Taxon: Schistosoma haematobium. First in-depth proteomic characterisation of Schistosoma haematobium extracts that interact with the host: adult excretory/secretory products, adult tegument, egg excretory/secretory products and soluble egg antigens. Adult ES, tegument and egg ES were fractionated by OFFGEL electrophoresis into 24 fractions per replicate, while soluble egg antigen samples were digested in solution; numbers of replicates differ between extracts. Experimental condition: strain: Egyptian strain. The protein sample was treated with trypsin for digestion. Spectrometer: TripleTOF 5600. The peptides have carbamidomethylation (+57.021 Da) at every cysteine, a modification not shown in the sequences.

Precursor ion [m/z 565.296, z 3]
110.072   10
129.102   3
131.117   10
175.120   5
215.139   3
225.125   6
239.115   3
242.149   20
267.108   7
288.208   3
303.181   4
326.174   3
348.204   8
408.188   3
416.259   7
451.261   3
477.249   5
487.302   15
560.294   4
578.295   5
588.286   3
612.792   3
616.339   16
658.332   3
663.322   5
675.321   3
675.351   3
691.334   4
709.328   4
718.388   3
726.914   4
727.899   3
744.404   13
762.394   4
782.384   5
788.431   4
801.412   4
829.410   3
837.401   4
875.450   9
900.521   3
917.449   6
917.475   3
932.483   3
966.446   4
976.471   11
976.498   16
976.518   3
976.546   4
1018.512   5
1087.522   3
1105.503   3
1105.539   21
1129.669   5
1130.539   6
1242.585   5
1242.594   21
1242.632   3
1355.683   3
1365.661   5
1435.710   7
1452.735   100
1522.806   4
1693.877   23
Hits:
  IQPLHETMQEALQR, 99%
Modified residues: none | Cleavages seen: 12 of 13 | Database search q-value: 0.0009 | Neutral mass: 1692.866 Da
Ion assignments: imm. H at 110.072, y1 at 175.120, b2-NH3 at 225.125, internal HE-CO at 239.115, b2 at 242.149, internal HE at 267.108, y2 at 303.181, internal PLH at 348.204, y3 at 416.259, internal PLHE at 477.249, y4 at 487.302, internal PLHET at 578.295, y10-H2O++ at 612.792, y5 at 616.339, b6 at 718.388, y6 at 744.404, y13-NH3++ at 782.384, b7-H2O at 801.412, y7 at 875.450, b8-H2O at 932.483, y8 at 976.498, y9-H2O at 1087.522, y9 at 1105.539, y10 at 1242.585, y11 at 1355.683, y12-NH3 at 1435.710, y12 at 1452.735, parent at 1693.877